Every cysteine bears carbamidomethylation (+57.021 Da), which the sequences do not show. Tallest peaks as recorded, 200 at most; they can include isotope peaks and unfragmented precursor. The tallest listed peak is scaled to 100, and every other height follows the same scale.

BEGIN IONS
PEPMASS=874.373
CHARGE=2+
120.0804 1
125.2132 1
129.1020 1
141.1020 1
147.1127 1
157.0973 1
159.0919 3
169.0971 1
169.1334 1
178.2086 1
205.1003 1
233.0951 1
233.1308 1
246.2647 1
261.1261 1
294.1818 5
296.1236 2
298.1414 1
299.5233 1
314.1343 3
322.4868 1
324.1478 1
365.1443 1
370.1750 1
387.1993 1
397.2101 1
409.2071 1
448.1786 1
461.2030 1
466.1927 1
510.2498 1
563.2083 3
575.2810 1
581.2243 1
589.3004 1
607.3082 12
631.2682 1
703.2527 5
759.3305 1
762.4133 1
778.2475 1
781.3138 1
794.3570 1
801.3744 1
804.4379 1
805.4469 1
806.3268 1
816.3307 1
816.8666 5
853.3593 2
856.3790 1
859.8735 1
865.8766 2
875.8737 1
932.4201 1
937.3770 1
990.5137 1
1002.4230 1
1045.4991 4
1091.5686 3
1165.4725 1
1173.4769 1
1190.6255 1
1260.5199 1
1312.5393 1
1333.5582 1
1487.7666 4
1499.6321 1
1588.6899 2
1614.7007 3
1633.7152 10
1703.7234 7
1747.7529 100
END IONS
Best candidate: TMWFDLMPETSPRD with a sodium ion in place of a proton (+21.982 Da); the site is not settled [0.40]
Peak labels:
387.1993,y3
575.2810,y5
801.3744,y7
932.4201,y8
1045.4991,y9
233.0951,b2
703.2527,b5
816.3307,b6
1173.4769,b9
1614.7007,b13
370.1750,y3-NH3
1165.4725,y10-NH3
1312.5393,y11-NH3
205.1003,a2
1747.7529,p
120.0804,imm(F)
159.0919,imm(W)

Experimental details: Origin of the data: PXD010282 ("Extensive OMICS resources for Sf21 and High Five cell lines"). Organisms in this study: Spodoptera frugiperda and Trichoplusia ni. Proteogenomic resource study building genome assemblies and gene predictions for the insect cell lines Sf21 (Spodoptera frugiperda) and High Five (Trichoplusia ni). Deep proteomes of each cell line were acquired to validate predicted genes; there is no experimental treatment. The sample: strain: High Five; material: cells; extract: tryptic peptides, high pH reversed-phase prefractionated; method: MaxQuant Andromeda peak list, HCD FTMS. The sample was digested using trypsin. Fragment peaks have been charge-reduced to 1+ wherever their charge could be determined.